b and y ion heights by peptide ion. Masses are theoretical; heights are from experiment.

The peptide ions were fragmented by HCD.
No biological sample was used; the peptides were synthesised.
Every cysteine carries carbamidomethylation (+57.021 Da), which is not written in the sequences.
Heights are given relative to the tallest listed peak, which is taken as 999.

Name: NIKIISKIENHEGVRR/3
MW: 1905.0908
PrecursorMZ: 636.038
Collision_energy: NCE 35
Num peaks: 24
175.119 380 y1+
228.134 130 b2+
244.159 20 y4++
331.220 20 y2+
356.229 20 b3+
377.209 30 y6++
430.288 10 y3+
434.231 90 y7++
469.313 130 b4+
487.310 100 y4+
498.752 40 y8++
555.294 90 y9++
582.397 20 b5+
619.342 130 y10++
662.858 519 y11++
710.401 100 b12++
719.400 999 y12++
753.411 40 y6+
775.942 879 y13++
839.989 779 y14++
867.454 50 y7+
996.497 30 y8+
1109.581 20 y9+
1324.708 20 y11+

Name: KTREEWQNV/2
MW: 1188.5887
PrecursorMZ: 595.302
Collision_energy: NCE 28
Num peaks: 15
118.086 80 y1+
232.129 490 y2+
360.188 70 y3+
386.251 80 b3+
415.711 120 b6++
479.741 729 b7++
515.294 80 b4+
536.762 939 b8++
546.267 250 y4+
644.336 320 b5+
830.416 430 b6+
958.474 999 b7+
960.453 70 y7+
1061.501 300 y8+
1072.517 130 b8+

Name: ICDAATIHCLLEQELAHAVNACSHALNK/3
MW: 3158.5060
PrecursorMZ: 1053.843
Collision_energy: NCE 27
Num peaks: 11
661.325 500 y12++
988.472 500 b17++
1014.479 500 y9+
1113.547 500 y10+
1139.557 500 y20++
1184.584 250 y11+
1208.086 999 y21++
1264.628 500 y22++
1315.152 500 y23++
1350.671 500 y24++
1443.703 250 y26++

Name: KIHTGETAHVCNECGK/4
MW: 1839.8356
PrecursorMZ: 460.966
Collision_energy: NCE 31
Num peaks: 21
147.113 509 y1+
204.134 418 y2+
364.165 491 y3+
379.245 127 b3+
433.678 200 y7++
488.254 127 b9++
493.208 236 y4+
502.208 382 y8++
533.893 236 y14+++
537.726 182 y9++
565.584 436 b15+++
571.587 200 y15+++
588.250 472 y10++
607.250 418 y5+
652.772 254 y11++
674.825 127 b12++
681.282 708 y12++
731.806 527 y13++
767.281 999 y6+
838.442 127 b8+
866.349 382 y7+

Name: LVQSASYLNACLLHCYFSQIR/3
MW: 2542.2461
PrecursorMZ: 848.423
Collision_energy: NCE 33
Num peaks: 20
175.119 749 y1+
213.160 719 b2+
341.218 310 b3+
503.294 150 y4+
555.761 120 y8++
650.362 370 y5+
748.860 170 y11++
784.379 130 y12++
813.425 480 y6+
841.401 629 y13++
897.943 519 y14++
973.456 999 y7+
979.474 390 y15++
1022.990 380 y16++
1058.509 340 y17++
1102.025 529 y18++
1110.515 919 y8+
1223.599 480 y9+
1336.683 170 y10+
1496.714 150 y11+